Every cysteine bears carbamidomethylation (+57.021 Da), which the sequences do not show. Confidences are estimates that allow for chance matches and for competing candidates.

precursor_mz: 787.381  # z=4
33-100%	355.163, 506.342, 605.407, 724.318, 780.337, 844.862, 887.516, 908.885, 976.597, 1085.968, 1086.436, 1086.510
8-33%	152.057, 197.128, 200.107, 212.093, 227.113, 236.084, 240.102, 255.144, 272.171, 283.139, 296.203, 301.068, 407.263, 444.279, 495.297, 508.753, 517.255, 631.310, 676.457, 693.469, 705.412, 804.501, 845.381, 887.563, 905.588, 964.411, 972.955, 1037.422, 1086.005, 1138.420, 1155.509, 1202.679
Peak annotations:
y2 272.171
y5 517.255
y6 631.310
y14 2+ 780.337
y15 2+ 844.862
y16 2+ 908.885
y18 2+ 1037.422
y19 2+ 1085.968
y19 3+ 724.318
b2 197.128
b4 407.263
b5 506.342
b6 605.407
b8 804.501
b10 976.597
b12 1202.679
y2-NH3 255.144
y17-NH3 2+ 964.411
internal-PEQ 355.163
internal-PVVAQ 495.297
Potential peptides:
1) VPLPVVAQTAPEQQEENNADNRDNGGMPR (confidence 98%)
Calculated monoisotopic mass: 3145.4847 Da
Matched intensity: 56%
Backbone bonds with an ion: 14 of 28
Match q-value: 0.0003

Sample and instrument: Source organism: Escherichia coli. Experimental condition: extract: phosphopeptide enrichment. Proteins were subjected to digestion with trypsin. Spectra from TripleTOF 5600.